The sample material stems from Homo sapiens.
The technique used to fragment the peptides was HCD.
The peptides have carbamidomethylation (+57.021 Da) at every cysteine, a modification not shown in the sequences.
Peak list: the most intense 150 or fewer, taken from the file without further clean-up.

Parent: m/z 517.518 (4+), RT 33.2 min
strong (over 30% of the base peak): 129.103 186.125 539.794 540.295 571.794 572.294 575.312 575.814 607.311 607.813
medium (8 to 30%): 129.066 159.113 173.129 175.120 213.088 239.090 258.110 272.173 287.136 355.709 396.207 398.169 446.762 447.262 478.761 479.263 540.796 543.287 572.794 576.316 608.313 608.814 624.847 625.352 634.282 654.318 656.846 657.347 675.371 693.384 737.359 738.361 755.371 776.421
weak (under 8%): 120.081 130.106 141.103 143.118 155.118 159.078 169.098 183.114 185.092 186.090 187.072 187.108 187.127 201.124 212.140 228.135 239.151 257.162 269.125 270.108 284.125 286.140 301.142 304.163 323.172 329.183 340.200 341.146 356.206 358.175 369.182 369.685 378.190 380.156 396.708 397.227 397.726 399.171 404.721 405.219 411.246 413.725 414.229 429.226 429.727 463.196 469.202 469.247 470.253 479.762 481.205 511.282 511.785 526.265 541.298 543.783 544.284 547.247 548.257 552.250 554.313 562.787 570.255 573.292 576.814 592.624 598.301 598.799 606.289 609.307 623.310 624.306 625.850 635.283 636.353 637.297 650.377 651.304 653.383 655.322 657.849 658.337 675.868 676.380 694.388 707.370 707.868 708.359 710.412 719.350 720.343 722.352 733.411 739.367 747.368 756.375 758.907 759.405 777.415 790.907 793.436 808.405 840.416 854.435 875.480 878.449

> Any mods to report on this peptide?
Yes, the following: oxidation on M14.

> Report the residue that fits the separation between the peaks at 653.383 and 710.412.
A residue mass of 57.021, that of glycine (G), matches the observed gap of 57.029.

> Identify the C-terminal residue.
Residue: arginine (R).

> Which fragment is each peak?
- y1, 175.120
- y2, 272.173
- y5, 653.383
- y6, 710.412
- y6++, 355.709
- y7++, 429.226
- y8++, 478.761
- y9++, 543.287
- y10++, 571.794
- y11++, 607.311
- y12++, 656.846
- y13++, 707.370
- b2, 186.125
- b3, 257.162
- b5, 469.247
- b6, 526.265
- b7, 654.318
- b8, 755.371
- b8++, 378.190
- b9, 854.435
- y3-NH3, 411.246
- y6-NH3, 693.384
- y7-NH3, 840.416
- y7-CH4SO++, 397.227
- y8-CH4SO++, 446.762
- y9-CH4SO++, 511.282
- y10-CH4SO++, 539.794
- y10-H2O++, 562.787
- y11-CH4SO++, 575.312
- y11-H2O++, 598.301
- y12-CH4SO++, 624.847
- y13-CH4SO++, 675.371
- y15-H2O++, 790.907
- b2-NH3, 169.098
- b3-H2O, 239.151
- b3-H2O++, 120.081
- b7-NH3, 637.297
- b8-H2O, 737.359
- b8-H2O++, 369.182
- int AG, 129.066
- int GE-CO, 159.078
- int TV-CO, 173.129
- int TV-H2O, 183.114
- int PD-CO, 185.092
- int GQ, 186.090
- int GE, 187.072
- int TV, 201.124
- int PD, 213.088
- int VAG, 228.135
- int AGE, 258.110
- int GQT-H2O, 269.125
- int PDG, 270.108
- int APD, 284.125
- int GEV, 286.140
- int GQT, 287.136
- int QTV, 329.183
- int APDG, 341.146
- int PDGQ, 398.169
- b2 13C, 187.127
- b8-H2O++ 13C, 369.685
- y7-CH4SO++ 13C, 397.726
- int PDGQ 13C, 399.171
- y7++ 13C, 429.727
- y8-CH4SO++ 13C, 447.262
- b5 13C, 470.253
- y8++ 13C, 479.263
- y8++ 13C2, 479.762
- y9-CH4SO++ 13C, 511.785
- y10-CH4SO++ 13C, 540.295
- y10-CH4SO++ 13C2, 540.796
- y10-CH4SO++ 13C3, 541.298
- y9++ 13C, 543.783
- y9++ 13C2, 544.284
- y10++ 13C, 572.294
- y10++ 13C2, 572.794
- y10++ 13C3, 573.292
- y11-CH4SO++ 13C, 575.814
- y11-CH4SO++ 13C2, 576.316
- y11-CH4SO++ 13C3, 576.814
- y11-H2O++ 13C, 598.799
- y11++ 13C, 607.813
- y11++ 13C2, 608.313
- y11++ 13C3, 608.814
- y12-CH4SO++ 13C, 625.352
- y12-CH4SO++ 13C2, 625.850
- b7 13C, 655.322
- y12++ 13C, 657.347
- y12++ 13C2, 657.849
- y13-CH4SO++ 13C, 675.868
- y6-NH3 13C, 694.388
- y13++ 13C, 707.868
- b8-H2O 13C, 738.361
- b8-H2O 13C2, 739.367
- b8 13C, 756.375

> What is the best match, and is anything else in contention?
GKAPDGQTVAGEVM[+15.9949]GPQRPR
ID confidence: confident

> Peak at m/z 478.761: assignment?
The ion observed at m/z 478.761 is y8++. It represents the last 8 residues (VMGPQRPR), charge 2+.

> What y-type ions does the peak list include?
y1, y2, y5, y6, y7, y8, y9, y10, y11, y12 and y13.